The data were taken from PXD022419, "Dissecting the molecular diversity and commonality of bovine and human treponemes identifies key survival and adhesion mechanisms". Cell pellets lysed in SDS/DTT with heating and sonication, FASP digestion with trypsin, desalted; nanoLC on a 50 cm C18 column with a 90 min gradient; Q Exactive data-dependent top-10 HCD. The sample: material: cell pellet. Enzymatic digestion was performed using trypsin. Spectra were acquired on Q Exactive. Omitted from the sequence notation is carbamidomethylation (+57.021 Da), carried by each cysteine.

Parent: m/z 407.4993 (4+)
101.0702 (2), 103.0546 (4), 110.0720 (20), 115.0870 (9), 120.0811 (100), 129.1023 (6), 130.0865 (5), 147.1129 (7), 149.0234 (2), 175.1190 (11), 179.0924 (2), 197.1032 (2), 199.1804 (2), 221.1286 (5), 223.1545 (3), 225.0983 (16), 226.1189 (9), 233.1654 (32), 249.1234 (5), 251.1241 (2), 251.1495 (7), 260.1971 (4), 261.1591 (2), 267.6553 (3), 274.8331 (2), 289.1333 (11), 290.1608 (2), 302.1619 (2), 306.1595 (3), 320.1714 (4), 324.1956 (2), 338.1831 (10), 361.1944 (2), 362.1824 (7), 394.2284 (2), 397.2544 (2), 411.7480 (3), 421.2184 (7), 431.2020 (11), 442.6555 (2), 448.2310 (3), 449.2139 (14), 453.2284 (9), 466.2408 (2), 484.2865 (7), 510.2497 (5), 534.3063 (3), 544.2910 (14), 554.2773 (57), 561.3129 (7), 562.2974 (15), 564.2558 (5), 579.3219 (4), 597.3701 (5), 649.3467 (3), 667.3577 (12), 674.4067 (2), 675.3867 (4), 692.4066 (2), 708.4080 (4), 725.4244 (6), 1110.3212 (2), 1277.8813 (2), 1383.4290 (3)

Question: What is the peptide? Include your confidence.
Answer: QLHSLILPQLSHLK
Estimated confidence: very high
Alternative assignments: none found

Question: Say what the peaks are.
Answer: a1 (101.0702); Imm-H (110.0720); y1-H2O (129.1023); y1-NH3 (130.0865); y1 (147.1129); y2 (260.1971); y7+++ (274.8331); b5++ (290.1608); internal LHS-H2O (320.1714); internal LHS (338.1831); b3-H2O (361.1944); b3-NH3 (362.1824); y3 (397.2544); y7++ (411.7480); b4-H2O (448.2310); b4-NH3 (449.2139); b4 (466.2408); y4 (484.2865); b5-H2O (561.3129); b5-NH3 (562.2974); b5 (579.3219); y5 (597.3701); b6-H2O (674.4067); b6-NH3 (675.3867); b6 (692.4066); y6-NH3 (708.4080); y6 (725.4244)

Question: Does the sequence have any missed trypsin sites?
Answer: There are none.

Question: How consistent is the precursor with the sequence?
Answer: m/z calculated: 407.4977. Resulting error: +3.9 ppm.